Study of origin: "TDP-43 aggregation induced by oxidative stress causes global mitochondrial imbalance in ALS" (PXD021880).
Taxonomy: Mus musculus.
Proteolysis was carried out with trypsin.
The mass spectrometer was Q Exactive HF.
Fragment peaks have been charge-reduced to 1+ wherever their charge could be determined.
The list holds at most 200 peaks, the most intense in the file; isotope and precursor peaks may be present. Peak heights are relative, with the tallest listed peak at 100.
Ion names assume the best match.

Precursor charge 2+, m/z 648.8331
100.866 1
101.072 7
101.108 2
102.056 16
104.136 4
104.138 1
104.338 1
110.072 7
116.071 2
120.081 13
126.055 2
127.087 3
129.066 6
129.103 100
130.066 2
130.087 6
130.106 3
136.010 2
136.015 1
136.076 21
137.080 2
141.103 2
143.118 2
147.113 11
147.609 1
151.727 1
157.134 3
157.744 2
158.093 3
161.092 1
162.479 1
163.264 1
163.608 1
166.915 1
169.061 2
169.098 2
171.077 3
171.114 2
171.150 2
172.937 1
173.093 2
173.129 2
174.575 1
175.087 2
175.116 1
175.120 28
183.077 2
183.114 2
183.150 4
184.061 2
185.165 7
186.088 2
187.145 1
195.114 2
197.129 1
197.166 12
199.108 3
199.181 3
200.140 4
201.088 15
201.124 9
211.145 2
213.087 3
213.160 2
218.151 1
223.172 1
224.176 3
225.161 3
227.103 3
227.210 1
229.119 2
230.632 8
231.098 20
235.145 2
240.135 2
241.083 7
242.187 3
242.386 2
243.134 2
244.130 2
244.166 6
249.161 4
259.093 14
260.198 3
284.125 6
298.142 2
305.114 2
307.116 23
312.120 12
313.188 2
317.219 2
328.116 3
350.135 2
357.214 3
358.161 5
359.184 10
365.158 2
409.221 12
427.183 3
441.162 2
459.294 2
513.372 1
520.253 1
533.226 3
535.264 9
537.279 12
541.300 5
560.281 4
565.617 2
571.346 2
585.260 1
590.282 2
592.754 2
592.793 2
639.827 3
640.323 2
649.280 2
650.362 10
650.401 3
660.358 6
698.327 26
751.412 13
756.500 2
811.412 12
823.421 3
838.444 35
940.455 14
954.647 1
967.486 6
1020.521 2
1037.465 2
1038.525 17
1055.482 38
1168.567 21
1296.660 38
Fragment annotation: 101.108 is a1 | 102.056 is immonium E | 136.076 is immonium Y | 137.080 is immonium Y isotope | 158.093 is y1-17 | 175.120 is y1 | 224.176 is b2-18 | 225.161 is b2-17 | 242.187 is b2 | 357.214 is b3 | 358.161 is internal LDE | 359.184 is y2-18 | 535.264 is y4 | 639.827 is parent-18^2+ | 640.323 is parent-18^2+ isotope | 698.327 is y5 | 811.412 is y6 | 940.455 is y7 | 1037.465 is y8-18 | 1055.482 is y8 | 1168.567 is y9 | 1296.660 is parent
Candidate peptides:
#1 KLDELYGTW(ox)R (moderate, 75%)